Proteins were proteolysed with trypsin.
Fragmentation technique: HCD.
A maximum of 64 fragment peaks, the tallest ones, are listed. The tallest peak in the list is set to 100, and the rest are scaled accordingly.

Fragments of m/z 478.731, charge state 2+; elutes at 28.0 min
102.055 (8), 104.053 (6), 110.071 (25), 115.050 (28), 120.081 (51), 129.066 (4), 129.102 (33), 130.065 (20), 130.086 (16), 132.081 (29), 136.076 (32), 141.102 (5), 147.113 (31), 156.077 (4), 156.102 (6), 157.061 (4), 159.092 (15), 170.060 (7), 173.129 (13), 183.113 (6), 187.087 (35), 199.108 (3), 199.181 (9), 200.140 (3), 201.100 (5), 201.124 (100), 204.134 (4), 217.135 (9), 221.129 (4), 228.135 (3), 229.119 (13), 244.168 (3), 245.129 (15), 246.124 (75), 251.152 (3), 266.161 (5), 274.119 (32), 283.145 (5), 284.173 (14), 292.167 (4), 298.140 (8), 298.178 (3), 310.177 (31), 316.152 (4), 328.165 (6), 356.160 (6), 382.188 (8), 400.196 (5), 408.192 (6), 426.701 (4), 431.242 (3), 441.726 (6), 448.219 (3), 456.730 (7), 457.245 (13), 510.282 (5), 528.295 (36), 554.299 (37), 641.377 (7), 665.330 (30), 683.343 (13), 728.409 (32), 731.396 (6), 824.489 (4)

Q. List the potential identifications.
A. {"SWEPFYK": "99%"}

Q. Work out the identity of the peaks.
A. immonium E = 102.055, immonium F = 120.081, y1-18 = 129.102, y1-17 = 130.086, immonium Y = 136.076, y1 = 147.113, immonium W = 159.092, a2 = 246.124, b2 = 274.119, y2-18 = 292.167, y2 = 310.177, internal PFY = 408.192, y6-17^2 = 426.701, y3 = 457.245, y4 = 554.299, y5-18 = 665.330, y5 = 683.343

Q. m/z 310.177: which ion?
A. Peak at m/z 310.177, assigned y2: the last 2 residues (YK), charge 1+.

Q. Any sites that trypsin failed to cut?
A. No site was missed.